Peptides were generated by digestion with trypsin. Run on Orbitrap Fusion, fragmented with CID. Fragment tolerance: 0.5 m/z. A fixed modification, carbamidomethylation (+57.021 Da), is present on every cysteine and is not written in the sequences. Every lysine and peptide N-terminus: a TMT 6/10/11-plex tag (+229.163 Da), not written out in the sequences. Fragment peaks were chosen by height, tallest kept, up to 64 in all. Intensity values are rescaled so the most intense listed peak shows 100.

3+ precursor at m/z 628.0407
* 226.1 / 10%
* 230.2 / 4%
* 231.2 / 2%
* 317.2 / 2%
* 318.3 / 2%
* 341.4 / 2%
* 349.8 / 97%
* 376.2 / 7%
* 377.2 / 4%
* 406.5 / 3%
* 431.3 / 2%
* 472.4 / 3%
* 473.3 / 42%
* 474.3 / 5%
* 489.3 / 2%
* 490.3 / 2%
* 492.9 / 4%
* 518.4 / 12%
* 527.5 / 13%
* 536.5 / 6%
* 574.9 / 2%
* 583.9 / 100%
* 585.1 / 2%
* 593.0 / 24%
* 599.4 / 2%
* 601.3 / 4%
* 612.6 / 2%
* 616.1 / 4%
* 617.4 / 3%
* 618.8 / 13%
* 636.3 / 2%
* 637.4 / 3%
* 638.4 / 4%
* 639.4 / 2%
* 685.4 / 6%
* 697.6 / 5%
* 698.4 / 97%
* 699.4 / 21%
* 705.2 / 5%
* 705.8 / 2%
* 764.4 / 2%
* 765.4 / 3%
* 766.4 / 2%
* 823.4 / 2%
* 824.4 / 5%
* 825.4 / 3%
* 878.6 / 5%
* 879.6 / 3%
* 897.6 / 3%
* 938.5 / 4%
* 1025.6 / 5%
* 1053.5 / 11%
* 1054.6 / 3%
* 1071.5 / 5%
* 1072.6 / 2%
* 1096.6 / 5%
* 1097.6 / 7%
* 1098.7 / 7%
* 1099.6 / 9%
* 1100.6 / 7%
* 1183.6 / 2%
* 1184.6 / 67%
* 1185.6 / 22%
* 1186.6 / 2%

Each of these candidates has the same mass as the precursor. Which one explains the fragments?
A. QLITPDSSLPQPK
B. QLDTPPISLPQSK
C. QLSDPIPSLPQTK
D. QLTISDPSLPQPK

Answer A: QLITPDSSLPQPK.

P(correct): 0.99
Assigned peaks: 349.8 is y(4)²⁺ | 376.2 is y(1) | 473.3 is y(2) | 474.3 is y(2)+i | 492.9 is b(7)²⁺ | 527.5 is b(8)-H2O²⁺ | 536.5 is b(8)²⁺ | 583.9 is b(9)-H2O²⁺ | 593.0 is b(9)²⁺ | 599.4 is y(9)²⁺ | 601.3 is y(3) | 685.4 is b(4) | 698.4 is y(4) | 699.4 is y(4)+i | 765.4 is b(5)-NH3 | 897.6 is b(6) | 1053.5 is b(8)-H2O | 1071.5 is b(8) | 1072.6 is b(8)+i | 1184.6 is b(9) | 1185.6 is b(9)+i